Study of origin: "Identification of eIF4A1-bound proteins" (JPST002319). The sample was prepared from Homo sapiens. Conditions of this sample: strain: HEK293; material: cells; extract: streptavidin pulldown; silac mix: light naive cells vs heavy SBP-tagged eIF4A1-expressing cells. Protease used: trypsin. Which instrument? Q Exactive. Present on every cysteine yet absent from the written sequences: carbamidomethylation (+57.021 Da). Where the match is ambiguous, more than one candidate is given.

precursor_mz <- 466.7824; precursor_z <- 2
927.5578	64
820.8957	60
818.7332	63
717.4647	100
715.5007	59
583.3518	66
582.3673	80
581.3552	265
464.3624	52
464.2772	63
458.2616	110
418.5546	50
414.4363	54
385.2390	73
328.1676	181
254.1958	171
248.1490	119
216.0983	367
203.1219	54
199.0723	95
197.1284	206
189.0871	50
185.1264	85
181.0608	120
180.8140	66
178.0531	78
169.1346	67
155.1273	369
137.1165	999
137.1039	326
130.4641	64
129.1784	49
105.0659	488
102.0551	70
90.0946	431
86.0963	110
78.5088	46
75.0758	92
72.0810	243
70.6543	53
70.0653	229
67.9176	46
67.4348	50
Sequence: SQK(+8)PVMVK(+8) 0.99
Theoretical neutral mass: 931.5496 Da
Error: +0.7 ppm
Share of listed intensity explained: 49%
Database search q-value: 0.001
Protein match: Large ribosomal subunit protein eL28 (RPL28, P46779)
Species: Homo sapiens
Assigned peaks: Imm-P 70.0653 | Imm-V 72.0810 | y1-H2O 137.1165 | y1 155.1273 | b2-NH3 199.0723 | b2 216.0983 | y2 254.1958 | internal PVM 328.1676 | y3 385.2390 | internal K(+8)PVM 464.2772 | y5 581.3552 | y6 717.4647